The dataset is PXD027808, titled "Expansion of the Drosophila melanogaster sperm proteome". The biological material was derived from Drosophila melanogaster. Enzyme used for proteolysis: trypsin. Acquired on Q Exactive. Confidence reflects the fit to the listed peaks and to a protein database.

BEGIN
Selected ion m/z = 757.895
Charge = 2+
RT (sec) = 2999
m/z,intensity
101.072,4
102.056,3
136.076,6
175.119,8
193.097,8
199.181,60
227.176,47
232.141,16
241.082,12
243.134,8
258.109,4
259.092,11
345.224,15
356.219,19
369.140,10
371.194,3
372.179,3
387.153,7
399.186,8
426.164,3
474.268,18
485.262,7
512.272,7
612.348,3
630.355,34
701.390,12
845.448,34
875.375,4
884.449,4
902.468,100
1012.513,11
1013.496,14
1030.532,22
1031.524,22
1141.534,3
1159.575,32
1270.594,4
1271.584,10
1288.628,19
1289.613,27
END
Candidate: LIEEQGSGAGVEIGR
Estimated probability: 99%
Modified residues: none
Elemental formula: C63H107N19O24
Theoretical neutral mass: 1513.7736 Da
Intensity explained: 86%
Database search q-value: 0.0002
Measured neutral mass: 1513.775 Da
Order not fixed by the main ion series: S7-G8, G10-V11
Marked peaks: 175.119: y(1) | 232.141: y(2) | 345.224: y(3) | 474.268: y(4) | 630.355: y(6) | 701.390: y(7) | 845.448: y(9) | 902.468: y(10) | 1030.532: y(11) | 1159.575: y(12) | 1288.628: y(13) | 227.176: b(2) | 356.219: b(3) | 485.262: b(4) | 612.348: y(6)-H2O | 371.194: y(8)-NH3²⁺ | 884.449: y(10)-H2O | 1012.513: y(11)-H2O | 1013.496: y(11)-NH3 | 1270.594: y(13)-H2O | 1271.584: y(13)-NH3 | 199.181: a(2) | 241.082: int EE-H2O | 243.134: int IE | 258.109: int EQ | 259.092: int EE | 369.140: int EEQ-H2O | 372.179: int IEE | 387.153: int EEQ | 101.072: immonium Q | 102.056: immonium E